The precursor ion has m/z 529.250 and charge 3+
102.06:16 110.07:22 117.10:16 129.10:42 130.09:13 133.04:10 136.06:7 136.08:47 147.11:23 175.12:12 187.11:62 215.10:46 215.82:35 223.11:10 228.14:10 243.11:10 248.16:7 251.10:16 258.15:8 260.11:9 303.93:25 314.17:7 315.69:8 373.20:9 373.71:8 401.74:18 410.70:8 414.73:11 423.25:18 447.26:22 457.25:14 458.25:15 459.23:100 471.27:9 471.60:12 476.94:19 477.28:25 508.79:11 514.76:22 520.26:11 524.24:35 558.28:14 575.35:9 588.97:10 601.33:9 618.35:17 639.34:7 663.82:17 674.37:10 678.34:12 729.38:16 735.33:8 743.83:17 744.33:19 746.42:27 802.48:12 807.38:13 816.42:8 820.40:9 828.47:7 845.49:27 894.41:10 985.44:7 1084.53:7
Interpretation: VC[Carbamidomethyl]NQVEHLNSEEK
Certainty: good, 90%
Intensity explained: 19%
Backbone bonds with an ion: 4 of 12
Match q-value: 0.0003
Measured neutral mass: 1584.728 Da
Order not fixed by the main ion series: N3-Q4, V5-E12
Ion assignments: y1-H2O (129.10), y1 (147.11), H immonium (110.07), y12(2+) iso1 (744.33), y12(2+) (743.83), y11(2+) (663.82), E immonium (102.06), y1-NH3 (130.09), C(cam) immonium (133.04), b2 (260.11), y12-NH3(2+) (735.33), y2-H2O (258.15), y9 (1084.53)

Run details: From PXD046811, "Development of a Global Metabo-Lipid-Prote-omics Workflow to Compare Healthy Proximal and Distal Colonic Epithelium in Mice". Sample species: Mus musculus. Sample conditions: genotype: wild type; health: healthy. Proteins were digested with trypsin. The instrument was Q Exactive HF-X, and the fragmentation method was HCD.